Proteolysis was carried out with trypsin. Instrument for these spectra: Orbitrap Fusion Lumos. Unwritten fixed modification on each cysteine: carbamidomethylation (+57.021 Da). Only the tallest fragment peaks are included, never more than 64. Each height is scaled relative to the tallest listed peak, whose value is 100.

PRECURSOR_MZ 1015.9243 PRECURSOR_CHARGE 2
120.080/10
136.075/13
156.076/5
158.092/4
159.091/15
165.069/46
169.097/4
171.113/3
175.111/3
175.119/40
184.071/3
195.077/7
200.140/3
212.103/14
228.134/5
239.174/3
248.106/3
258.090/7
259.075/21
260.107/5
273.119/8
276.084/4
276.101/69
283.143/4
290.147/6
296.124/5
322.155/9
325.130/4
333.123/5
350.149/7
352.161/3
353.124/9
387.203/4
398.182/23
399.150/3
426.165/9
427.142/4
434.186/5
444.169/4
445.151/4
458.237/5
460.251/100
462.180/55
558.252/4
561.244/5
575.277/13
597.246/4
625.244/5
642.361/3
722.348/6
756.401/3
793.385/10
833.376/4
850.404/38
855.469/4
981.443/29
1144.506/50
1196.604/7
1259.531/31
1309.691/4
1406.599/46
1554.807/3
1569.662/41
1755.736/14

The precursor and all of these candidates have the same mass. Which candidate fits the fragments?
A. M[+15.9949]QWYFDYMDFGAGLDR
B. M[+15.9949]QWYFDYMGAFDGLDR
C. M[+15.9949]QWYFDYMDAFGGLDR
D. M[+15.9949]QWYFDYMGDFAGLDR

B (M[+15.9949]QWYFDYMGAFDGLDR).

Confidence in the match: 99%
Peak assignments: 175.119 = y(1); 290.147 = y(2); 460.251 = y(4); 575.277 = y(5); 722.348 = y(6); 793.385 = y(7); 850.404 = y(8); 981.443 = y(9); 1144.506 = y(10); 1259.531 = y(11); 1406.599 = y(12); 1569.662 = y(13); 1755.736 = y(14); 276.101 = b(2); 462.180 = b(3); 625.244 = b(4); 158.092 = y(1)-NH3; 273.119 = y(2)-NH3; 558.252 = y(5)-NH3; 833.376 = y(8)-NH3; 212.103 = b(2)-CH4SO; 258.090 = b(2)-H2O; 259.075 = b(2)-NH3; 398.182 = b(3)-CH4SO; 444.169 = b(3)-H2O; 445.151 = b(3)-NH3; 561.244 = b(4)-CH4SO; 248.106 = a(2); 434.186 = a(3); 597.246 = a(4); 171.113 = internal-GL; 260.107 = internal-MGA; 322.155 = internal-WY-CO; 350.149 = internal-WY; 426.165 = internal-YFD; 120.080 = immonium F; 136.075 = immonium Y; 159.091 = immonium W